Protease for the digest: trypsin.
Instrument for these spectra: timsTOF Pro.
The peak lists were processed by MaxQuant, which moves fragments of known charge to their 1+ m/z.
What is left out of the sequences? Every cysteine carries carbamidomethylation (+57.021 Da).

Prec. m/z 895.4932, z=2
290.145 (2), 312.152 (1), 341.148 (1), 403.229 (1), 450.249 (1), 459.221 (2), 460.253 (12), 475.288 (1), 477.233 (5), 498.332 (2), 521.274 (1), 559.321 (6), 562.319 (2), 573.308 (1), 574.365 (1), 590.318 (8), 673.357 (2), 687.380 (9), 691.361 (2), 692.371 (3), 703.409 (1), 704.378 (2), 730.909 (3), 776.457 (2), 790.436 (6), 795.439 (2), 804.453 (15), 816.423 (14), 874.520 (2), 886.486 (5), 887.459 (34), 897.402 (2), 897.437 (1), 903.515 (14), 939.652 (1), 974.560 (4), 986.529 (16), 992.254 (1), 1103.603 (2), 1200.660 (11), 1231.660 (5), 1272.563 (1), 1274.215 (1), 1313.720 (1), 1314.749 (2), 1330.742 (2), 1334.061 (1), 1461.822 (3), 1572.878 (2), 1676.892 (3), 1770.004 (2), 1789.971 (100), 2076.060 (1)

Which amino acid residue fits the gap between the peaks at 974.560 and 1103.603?
The gap is 129.043, which matches glutamate (E), residue mass 129.043.

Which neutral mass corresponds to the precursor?
The value is 1788.972 Da, the product of (m/z − 1.00728) and 2.

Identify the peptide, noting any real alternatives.
ISEFLK(+86.04)VAEQVGIDR (confidence 90%)

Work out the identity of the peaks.
y2	290.145
b3-H2O	312.152
y3	403.229
b4-H2O	459.221
y4	460.253
b4	477.233
int LK(+86.04)VA	498.332
y5	559.321
int FLK(+86.04)V	574.365
b5	590.318
y6	687.380
y12^2	730.909
a6	776.457
y13^2	795.439
b6	804.453
y7	816.423
parent-H2O^2	886.486
y8	887.459
b7	903.515
b8	974.560
y9	986.529
b9	1103.603
y10	1200.660
b10	1231.660
b11	1330.742
y14	1676.892
parent	1789.971

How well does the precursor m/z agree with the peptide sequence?
Against the calculated m/z of 895.4884, the error is +5.4 ppm.

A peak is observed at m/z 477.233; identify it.
Peak m/z 477.233 -> b4: the first 4 residues (ISEF), charge 1+.